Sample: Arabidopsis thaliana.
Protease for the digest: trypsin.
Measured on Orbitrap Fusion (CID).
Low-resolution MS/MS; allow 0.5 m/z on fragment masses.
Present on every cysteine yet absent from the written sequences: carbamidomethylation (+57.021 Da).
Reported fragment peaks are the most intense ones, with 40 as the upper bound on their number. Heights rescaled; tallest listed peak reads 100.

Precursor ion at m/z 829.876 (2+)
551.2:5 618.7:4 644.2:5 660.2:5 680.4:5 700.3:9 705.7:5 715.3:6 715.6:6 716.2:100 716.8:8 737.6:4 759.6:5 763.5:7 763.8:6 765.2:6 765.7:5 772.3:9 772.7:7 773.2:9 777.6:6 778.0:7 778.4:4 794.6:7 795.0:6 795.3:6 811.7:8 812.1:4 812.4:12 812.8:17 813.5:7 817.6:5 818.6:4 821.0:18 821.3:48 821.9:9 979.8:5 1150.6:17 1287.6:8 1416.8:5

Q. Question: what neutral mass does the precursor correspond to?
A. First m/z − 1.00728, then × 2: 1657.737 Da.

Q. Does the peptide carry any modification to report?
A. No modification to report.

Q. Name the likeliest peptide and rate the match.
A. NQEHGNQNWTFQR (prob. 0.99)

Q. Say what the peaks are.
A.
- 821.3: p-18^2
- 1150.6: y9
- 773.2: y12^2
- 1287.6: y10
- 551.2: y4
- 680.4: b6
- 1416.8: y11

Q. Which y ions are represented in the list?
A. y4, y9, y10, y11 and y12.

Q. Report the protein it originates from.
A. La-related protein 1C (LARP1C, Q94K80), residues 279 to 291; number of other genes with the same peptide: 1.

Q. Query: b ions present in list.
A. b6.